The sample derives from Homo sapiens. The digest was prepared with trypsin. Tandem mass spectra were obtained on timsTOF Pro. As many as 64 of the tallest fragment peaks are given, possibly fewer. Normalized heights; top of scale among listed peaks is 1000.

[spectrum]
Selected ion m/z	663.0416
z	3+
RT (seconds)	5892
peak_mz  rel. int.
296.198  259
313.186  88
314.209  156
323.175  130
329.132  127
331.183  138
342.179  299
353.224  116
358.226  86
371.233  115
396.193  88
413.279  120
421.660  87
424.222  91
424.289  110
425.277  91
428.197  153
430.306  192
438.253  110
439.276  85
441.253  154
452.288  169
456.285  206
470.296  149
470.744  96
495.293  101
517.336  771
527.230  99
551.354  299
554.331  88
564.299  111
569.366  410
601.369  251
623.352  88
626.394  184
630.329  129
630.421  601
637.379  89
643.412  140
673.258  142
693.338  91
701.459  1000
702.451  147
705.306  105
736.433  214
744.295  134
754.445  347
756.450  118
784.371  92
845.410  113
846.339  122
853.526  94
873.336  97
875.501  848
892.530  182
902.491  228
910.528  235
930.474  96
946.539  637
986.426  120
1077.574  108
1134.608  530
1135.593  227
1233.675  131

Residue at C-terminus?
That is lysine (K).

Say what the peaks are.
701.459	y7
875.501	y8
517.336	y5
946.539	y9
630.421	y6
1134.608	y11
569.366	b6
754.445	b8
551.354	b6-H2O
342.179	internal GVGQ
296.198	b3-H2O
910.528	b10
736.433	b8-H2O
430.306	y4
626.394	b7
892.530	b10-H2O
452.288	b5-H2O
314.209	b3
470.296	b5
1233.675	y12
413.279	b4
371.233	internal SILG
438.253	y8++
1077.574	y10
853.526	b9
313.186	internal VGVG

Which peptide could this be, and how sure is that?
ITVVGVGQVGMAC[Propionamide]AISILGK
How sure: confident, 99%